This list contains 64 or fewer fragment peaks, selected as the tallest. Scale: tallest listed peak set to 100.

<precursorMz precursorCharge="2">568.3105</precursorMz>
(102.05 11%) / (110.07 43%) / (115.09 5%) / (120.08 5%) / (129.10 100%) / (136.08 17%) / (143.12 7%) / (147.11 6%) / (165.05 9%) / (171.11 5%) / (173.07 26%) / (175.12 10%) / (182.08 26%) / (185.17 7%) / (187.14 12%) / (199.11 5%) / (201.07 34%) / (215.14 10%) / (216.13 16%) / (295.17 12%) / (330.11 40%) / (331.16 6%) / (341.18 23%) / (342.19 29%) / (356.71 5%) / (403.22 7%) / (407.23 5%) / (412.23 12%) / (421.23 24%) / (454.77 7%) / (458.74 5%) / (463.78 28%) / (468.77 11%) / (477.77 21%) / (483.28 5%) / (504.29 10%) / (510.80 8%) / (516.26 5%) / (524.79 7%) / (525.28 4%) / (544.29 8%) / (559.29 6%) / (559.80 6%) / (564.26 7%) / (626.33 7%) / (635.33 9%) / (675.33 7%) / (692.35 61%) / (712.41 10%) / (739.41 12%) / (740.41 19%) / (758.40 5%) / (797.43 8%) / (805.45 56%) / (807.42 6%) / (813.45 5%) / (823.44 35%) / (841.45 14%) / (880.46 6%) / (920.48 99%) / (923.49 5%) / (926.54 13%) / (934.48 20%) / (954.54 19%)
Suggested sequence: SKDGRPVTLY
Confidence: secure, 99%
Could also be: n/a
Mods: none
Molecular formula: C50H82N14O16
Bonds covered: 7 of 9
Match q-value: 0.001
Protein: Prepilin-type N-terminal cleavage/methylation domain-containing protein (Amuc_1583, B2ULL6)
Residues: 142-151
Peptide ends: one end was not made by the enzyme
Peak identities: 136.08 -> immonium Y, 182.08 -> y1, 199.11 -> b2-NH3, 216.13 -> b2, 295.17 -> y2, 331.16 -> b3, 412.23 -> b8-H2O++, 421.23 -> b8++, 468.77 -> b9-H2O++, 477.77 -> b9++, 524.79 -> y9++, 544.29 -> b5, 559.80 -> prec-NH3++, 712.41 -> a7, 740.41 -> b7, 813.45 -> a8, 823.44 -> b8-H2O, 841.45 -> b8, 920.48 -> y8, 926.54 -> a9, 954.54 -> b9

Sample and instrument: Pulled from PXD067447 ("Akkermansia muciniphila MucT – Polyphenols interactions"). Derived from Akkermansia muciniphila ATCC BAA-835. Recorded for this sample: strain: MucT (ATCC BAA-835); material: cells; medium: basal medium; treatment: vehicle control; time: 12 h. Digest: trypsin. Peptides were fragmented with HCD and the spectra were recorded on Orbitrap Exploris 480.